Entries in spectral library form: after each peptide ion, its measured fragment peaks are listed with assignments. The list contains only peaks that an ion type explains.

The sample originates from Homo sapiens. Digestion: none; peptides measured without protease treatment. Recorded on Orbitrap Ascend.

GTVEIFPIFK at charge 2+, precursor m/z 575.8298
120.081 (193) immonium F
129.103 (33) y1-H2O
141.066 (32) b2-H2O
147.113 (37) y1
159.077 (32) b2
173.128 (44) int(TV-CO)
183.149 (69) int(PI-CO)
201.123 (127) int(TV)
211.145 (34) int(PI)
215.139 (27) int(EI-CO)
229.119 (174) int(VE)
233.165 (30) int(IF-CO)
240.135 (274) b3-H2O
243.135 (23) int(EI)
261.160 (69) int(IF)
276.172 (32) y2-H2O
294.182 (190) y2
342.203 (29) int(VEI)
358.212 (109) int(IFP)
359.193 (22) a4
369.177 (43) b4-H2O
387.188 (99) b4
407.266 (26) y3
482.261 (39) b5-H2O
486.309 (21) y4-H2O
487.254 (19) int(EIFP)
500.272 (24) b5
504.319 (643) y4
505.280 (23) int(FPIF)
566.821 (27) p-H2O^2
629.328 (22) b6-H2O
651.387 (594) y5
764.471 (731) y6
875.502 (159) y7-H2O
893.514 (999) y7
992.582 (230) y8
Estimated confidence: very high, 99%

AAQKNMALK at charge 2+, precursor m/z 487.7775
115.087 (25) a2
129.102 (180) y1-H2O
130.086 (87) y1-NH3
143.082 (23) b2
147.113 (84) y1
260.198 (25) y2
314.212 (15) y3-NH3
331.236 (15) y3
399.232 (32) b4
408.224 (68) y7-NH3^2
452.259 (54) y8^2
576.319 (46) y5
644.321 (24) b6
704.411 (97) y6
715.355 (37) b7
828.441 (33) b8
832.470 (51) y7
974.550 (999) p
Estimated confidence: very high, 99%

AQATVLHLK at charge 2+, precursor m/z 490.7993
110.072 (80) immonium H
129.102 (210) y1-H2O
147.113 (77) y1
200.103 (234) b2
397.257 (87) y3
446.771 (103) y8-NH3^2
510.341 (112) y4
609.407 (75) y5
710.457 (413) y6
781.494 (999) y7
892.531 (101) y8-NH3
Estimated confidence: very high, 99%

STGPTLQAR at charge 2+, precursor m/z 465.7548
161.092 (95) a2
189.087 (85) b2
374.215 (209) y3
444.211 (96) b5
487.299 (209) y4
588.348 (270) y5
667.386 (95) y6-H2O
685.398 (847) y6
742.422 (999) y7
Estimated confidence: very high, 99%

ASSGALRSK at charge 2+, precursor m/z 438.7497
129.066 (10) int(GA)
129.102 (46) y1-H2O
130.087 (21) y1-NH3
145.061 (13) int(SG)
147.077 (20) int(SS-CO)
147.113 (15) y1
159.077 (44) b2
175.071 (13) int(SS)
228.098 (36) b3-H2O
234.145 (16) y2
285.120 (19) b4-H2O
287.688 (12) y5^2
390.246 (29) y3
394.226 (33) y8-H2O^2
503.332 (127) y4
574.367 (120) y5
614.365 (15) y6-NH3
631.390 (454) y6
643.354 (12) b7
700.409 (206) y7-H2O
701.399 (21) y7-NH3
718.422 (999) y7
730.392 (10) b8
787.441 (19) y8-H2O
805.453 (457) y8
876.490 (738) p
Estimated confidence: very high, 99%